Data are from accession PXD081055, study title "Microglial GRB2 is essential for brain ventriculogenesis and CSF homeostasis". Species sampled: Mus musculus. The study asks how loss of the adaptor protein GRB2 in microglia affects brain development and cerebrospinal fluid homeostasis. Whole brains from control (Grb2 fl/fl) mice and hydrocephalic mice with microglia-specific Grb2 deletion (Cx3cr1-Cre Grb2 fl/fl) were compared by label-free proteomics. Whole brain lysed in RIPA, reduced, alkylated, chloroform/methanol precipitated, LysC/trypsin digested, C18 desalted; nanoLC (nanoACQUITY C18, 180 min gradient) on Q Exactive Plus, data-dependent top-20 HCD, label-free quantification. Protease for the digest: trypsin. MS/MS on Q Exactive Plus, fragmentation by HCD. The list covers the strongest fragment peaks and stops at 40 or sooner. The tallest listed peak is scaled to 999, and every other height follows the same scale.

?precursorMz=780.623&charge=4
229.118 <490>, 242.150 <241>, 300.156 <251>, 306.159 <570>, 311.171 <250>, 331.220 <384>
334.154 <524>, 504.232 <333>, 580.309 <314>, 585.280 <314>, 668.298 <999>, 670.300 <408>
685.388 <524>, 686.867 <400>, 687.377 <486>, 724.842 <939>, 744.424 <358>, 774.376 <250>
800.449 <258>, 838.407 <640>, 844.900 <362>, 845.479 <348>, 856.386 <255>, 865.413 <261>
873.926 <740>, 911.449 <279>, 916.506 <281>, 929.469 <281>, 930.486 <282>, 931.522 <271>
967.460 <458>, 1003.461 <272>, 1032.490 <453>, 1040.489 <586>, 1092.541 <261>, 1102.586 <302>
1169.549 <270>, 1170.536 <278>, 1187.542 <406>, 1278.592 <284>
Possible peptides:
#1 LPESENLQEFWANLIGGVDMVTDDDRR (fairly confident)
Modifications: none; Chemical formula: C134H207N37O47S; Calculated mass: 3118.4666 Da; Matched intensity: 47%; Bonds covered: 9 of 26; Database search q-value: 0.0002; Species: Mus musculus
What each peak is: {"y12²⁺": 668.298, "y13²⁺": 724.842, "y16²⁺": 873.926, "y15²⁺": 838.407, "b9": 1040.489, "internal FW-CO": 306.159, "internal FW": 334.154, "b6": 670.300, "y2": 331.220, "y8²⁺": 504.232, "b8": 911.449, "b10-NH3": 1170.536, "b10-H2O": 1169.549, "y16-NH3²⁺": 865.413, "internal LQ": 242.150}